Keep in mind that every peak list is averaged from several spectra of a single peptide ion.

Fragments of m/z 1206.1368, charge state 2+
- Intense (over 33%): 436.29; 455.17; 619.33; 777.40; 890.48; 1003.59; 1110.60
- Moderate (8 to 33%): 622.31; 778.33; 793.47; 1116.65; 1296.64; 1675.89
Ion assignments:
ion	m/z
y6	619.33
y8 +SA	777.40
y9 +L	890.48
y10 +I	1003.59
y11 +I	1116.65
b6	622.31
y8 13C	778.33
Proposed sequence: DAPKPLDELSNDIILSALQSSGK 90%
Modified residues: none
Chemical formula: C104H175N27O38
Calculated monoisotopic mass: 2410.2591 Da

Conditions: The sample was obtained from Zea mays. Fragmented by HCD. Fragment masses are of low resolution, good to about 0.5 m/z.